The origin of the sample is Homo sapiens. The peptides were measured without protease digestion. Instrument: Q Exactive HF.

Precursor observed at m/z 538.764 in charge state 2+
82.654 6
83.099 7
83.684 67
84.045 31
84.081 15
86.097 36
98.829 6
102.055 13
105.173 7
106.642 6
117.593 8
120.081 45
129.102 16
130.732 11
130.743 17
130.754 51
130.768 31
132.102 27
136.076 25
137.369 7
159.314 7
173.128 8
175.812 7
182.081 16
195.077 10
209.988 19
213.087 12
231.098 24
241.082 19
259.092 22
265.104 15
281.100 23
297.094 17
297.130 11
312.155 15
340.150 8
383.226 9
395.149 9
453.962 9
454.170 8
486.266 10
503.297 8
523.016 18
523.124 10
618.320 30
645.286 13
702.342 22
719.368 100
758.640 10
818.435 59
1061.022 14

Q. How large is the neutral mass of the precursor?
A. 1075.513 Da, found by subtracting 1.00728 from the m/z and multiplying the difference by 2.

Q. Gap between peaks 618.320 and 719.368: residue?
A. A gap of 101.048 fits threonine (T), residue mass 101.048.

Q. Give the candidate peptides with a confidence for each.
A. EEVTDRSQL (0.99)

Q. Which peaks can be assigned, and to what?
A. 84.045 imm. E-H2O, 86.097 imm. L/I, 102.055 a1+, 132.102 y1+, 231.098 a2+, 241.082 b2-H2O+, 259.092 b2+, 340.150 b3-H2O+, 486.266 y4-NH3+, 503.297 y4+, 618.320 y5+, 702.342 y6-NH3+, 719.368 y6+, 818.435 y7+